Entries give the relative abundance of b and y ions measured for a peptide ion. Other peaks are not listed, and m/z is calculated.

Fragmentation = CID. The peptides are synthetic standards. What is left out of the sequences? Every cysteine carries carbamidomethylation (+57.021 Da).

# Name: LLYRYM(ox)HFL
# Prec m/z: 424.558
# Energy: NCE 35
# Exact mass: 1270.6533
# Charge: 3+
Mass | Height | label
---: | ---: | ---:
579.79 | 22 | y_8^2
570.79 | 3 | b_8^2
523.25 | 100 | y_7^2
497.25 | 3 | b_7^2
279.17 | 1 | y_2
227.18 | 11 | b_2

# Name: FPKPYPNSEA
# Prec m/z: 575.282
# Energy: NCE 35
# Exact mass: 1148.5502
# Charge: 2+
Mass | Height | label
---: | ---: | ---:
1002.49 | 2 | y_9
931.47 | 14 | b_8
905.44 | 7 | y_8
844.44 | 16 | b_7
777.34 | 19 | y_7
730.39 | 2 | b_6
633.34 | 36 | b_5
530.76 | 100 | b_9^2
517.23 | 55 | y_5
501.75 | 17 | y_9^2
466.24 | 7 | b_8^2
422.72 | 2 | b_7^2
373.22 | 15 | b_3
306.13 | 4 | y_3
245.13 | 4 | b_2
219.10 | 2 | y_2

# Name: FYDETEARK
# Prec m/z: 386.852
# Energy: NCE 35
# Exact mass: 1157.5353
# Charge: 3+
Mass | Height | label
---: | ---: | ---:
604.34 | 2 | y_5
555.21 | 2 | b_4
506.72 | 29 | b_8^2
506.24 | 70 | y_8^2
503.29 | 2 | y_4
426.17 | 3 | b_3
424.71 | 100 | y_7^2
374.25 | 6 | y_3
367.20 | 12 | y_6^2
311.14 | 12 | b_2
303.21 | 13 | y_2
187.63 | 2 | y_3^2

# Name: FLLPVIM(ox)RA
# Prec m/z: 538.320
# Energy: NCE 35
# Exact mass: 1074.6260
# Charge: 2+
Mass | Height | label
---: | ---: | ---:
815.48 | 18 | y_7
702.40 | 100 | y_6
683.45 | 2 | b_6
605.34 | 2 | y_5
570.36 | 2 | b_5
506.28 | 4 | y_4
493.80 | 3 | b_8^2
408.24 | 40 | y_7^2
393.19 | 2 | y_3
374.24 | 33 | b_3
351.70 | 17 | y_6^2
261.16 | 47 | b_2

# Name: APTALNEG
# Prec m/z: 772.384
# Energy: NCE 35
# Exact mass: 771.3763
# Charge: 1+
Mass | Height | label
---: | ---: | ---:
701.35 | 7 | y_7
697.35 | 100 | b_7
604.29 | 6 | y_6
568.31 | 37 | b_6
503.25 | 7 | y_5
454.27 | 43 | b_5
432.21 | 5 | y_4
341.18 | 10 | b_4
319.12 | 4 | y_3
270.14 | 6 | b_3

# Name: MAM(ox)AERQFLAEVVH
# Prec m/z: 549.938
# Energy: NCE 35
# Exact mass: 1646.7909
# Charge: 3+
Mass | Height | label
---: | ---: | ---:
1094.51 | 2 | b_9
981.43 | 7 | b_8
942.50 | 2 | y_8
834.36 | 6 | b_7
814.45 | 7 | y_7
758.88 | 61 | y_13^2
746.87 | 2 | b_13^2
723.36 | 100 | y_12^2
706.30 | 3 | b_6
697.33 | 7 | b_12^2
667.38 | 33 | y_6
649.85 | 41 | y_11^2
647.80 | 12 | b_11^2
614.33 | 10 | y_10^2
583.28 | 9 | b_10^2
554.29 | 8 | y_5
491.22 | 27 | b_8^2
483.26 | 25 | y_4
421.16 | 3 | b_4
417.68 | 12 | b_7^2
407.73 | 2 | y_7^2
354.21 | 7 | y_3
353.65 | 2 | b_6^2
350.12 | 7 | b_3
334.19 | 3 | y_6^2
255.15 | 5 | y_2
203.08 | 5 | b_2
156.08 | 3 | y_1

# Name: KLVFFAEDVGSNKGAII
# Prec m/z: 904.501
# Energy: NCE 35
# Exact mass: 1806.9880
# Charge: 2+
Mass | Height | label
---: | ---: | ---:
1679.90 | 2 | y_16
1566.82 | 5 | y_15
1563.82 | 3 | b_15
1467.75 | 13 | y_14
1435.76 | 8 | b_13
1320.68 | 12 | y_13
1307.66 | 9 | b_12
1193.62 | 7 | b_11
1173.61 | 14 | y_12
1106.59 | 11 | b_10
1102.57 | 11 | y_11
1049.57 | 42 | b_9
973.53 | 10 | y_10
950.50 | 27 | b_8
858.50 | 22 | y_9
840.45 | 9 | y_16^2
838.95 | 100 | b_16^2
835.47 | 15 | b_7
782.41 | 37 | b_15^2
759.44 | 22 | y_8
746.89 | 4 | b_14^2
718.38 | 5 | b_13^2
706.43 | 13 | b_6
702.41 | 6 | y_7
660.84 | 2 | y_13^2
635.39 | 16 | b_5
615.38 | 2 | y_6
501.34 | 3 | y_5
488.32 | 8 | b_4
341.25 | 4 | b_3

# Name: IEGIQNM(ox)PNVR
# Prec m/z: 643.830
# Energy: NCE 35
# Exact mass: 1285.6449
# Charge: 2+
Mass | Height | label
---: | ---: | ---:
1112.54 | 6 | b_10
1044.53 | 26 | y_9
1013.47 | 1 | b_9
987.50 | 3 | y_8
874.42 | 69 | y_7
802.38 | 24 | b_7
746.36 | 47 | y_6
655.34 | 3 | b_6
632.32 | 20 | y_5
587.29 | 8 | y_10^2
541.30 | 10 | b_5
522.77 | 38 | y_9^2
494.26 | 3 | y_8^2
485.28 | 100 | y_4
437.71 | 12 | y_7^2
413.24 | 10 | b_4
388.23 | 2 | y_3
373.68 | 2 | y_6^2
300.16 | 17 | b_3
274.19 | 2 | y_2
243.13 | 15 | b_2

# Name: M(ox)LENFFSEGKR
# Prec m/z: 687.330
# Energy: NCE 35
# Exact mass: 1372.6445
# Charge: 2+
Mass | Height | label
---: | ---: | ---:
1226.62 | 10 | y_10
1199.54 | 19 | b_10
1113.53 | 68 | y_9
1071.45 | 3 | b_9
1014.42 | 7 | b_8
984.49 | 100 | y_8
885.38 | 3 | b_7
870.45 | 49 | y_7
798.35 | 13 | b_6
723.38 | 87 | y_6
651.28 | 43 | b_5
613.81 | 16 | y_10^2
600.27 | 4 | b_10^2
576.31 | 68 | y_5
557.27 | 25 | y_9^2
504.21 | 10 | b_4
492.75 | 10 | y_8^2
489.28 | 17 | y_4
435.73 | 4 | y_7^2
390.17 | 35 | b_3
360.24 | 32 | y_3
303.21 | 3 | y_2
261.13 | 25 | b_2

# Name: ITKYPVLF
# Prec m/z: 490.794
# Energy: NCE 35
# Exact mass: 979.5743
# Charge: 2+
Mass | Height | label
---: | ---: | ---:
867.50 | 28 | y_7
815.50 | 100 | b_7
766.45 | 75 | y_6
702.42 | 66 | b_6
638.35 | 18 | y_5
603.35 | 2 | b_5
506.30 | 8 | b_4
475.29 | 11 | y_4
408.25 | 60 | b_7^2
383.73 | 3 | y_6^2
351.71 | 3 | b_6^2
343.23 | 6 | b_3
279.17 | 43 | y_2
215.14 | 24 | b_2
166.09 | 41 | y_1

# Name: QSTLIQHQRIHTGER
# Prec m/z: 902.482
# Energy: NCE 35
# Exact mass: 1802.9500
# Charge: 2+
Mass | Height | label
---: | ---: | ---:
1629.85 | 67 | b_14
1205.67 | 33 | b_10
1092.59 | 33 | b_9
868.47 | 17 | y_7
838.45 | 100 | y_14^2
815.43 | 83 | b_14^2
808.43 | 17 | b_7
794.94 | 17 | y_13^2
712.37 | 67 | y_6
599.29 | 50 | y_5
462.23 | 17 | y_4

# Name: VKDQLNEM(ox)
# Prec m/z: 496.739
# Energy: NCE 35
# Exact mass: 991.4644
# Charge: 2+
Mass | Height | label
---: | ---: | ---:
893.40 | 10 | y_7
827.43 | 51 | b_7
765.31 | 79 | y_6
698.38 | 53 | b_6
650.28 | 19 | y_5
584.34 | 97 | b_5
522.22 | 43 | y_4
471.26 | 40 | b_4
447.21 | 7 | y_7^2
414.22 | 4 | b_7^2
409.14 | 100 | y_3
343.20 | 43 | b_3
295.10 | 38 | y_2
228.17 | 35 | b_2
166.05 | 42 | y_1

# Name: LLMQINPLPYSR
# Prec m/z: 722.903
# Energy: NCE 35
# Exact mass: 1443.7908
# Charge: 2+
Mass | Height | label
---: | ---: | ---:
1270.69 | 2 | b_11
1218.63 | 7 | y_10
1183.65 | 3 | b_10
1087.59 | 14 | y_9
1020.59 | 2 | b_9
959.53 | 36 | y_8
923.54 | 44 | b_8
846.45 | 100 | y_7
810.45 | 7 | b_7
732.40 | 94 | y_6
713.40 | 32 | b_6
666.36 | 4 | y_11^2
635.35 | 5 | y_5
609.82 | 41 | y_10^2
599.36 | 29 | b_5
544.30 | 4 | y_9^2
522.27 | 98 | y_4
486.27 | 14 | b_4
425.21 | 3 | y_3
423.73 | 2 | y_7^2
358.22 | 3 | b_3
262.15 | 2 | y_2
227.18 | 3 | b_2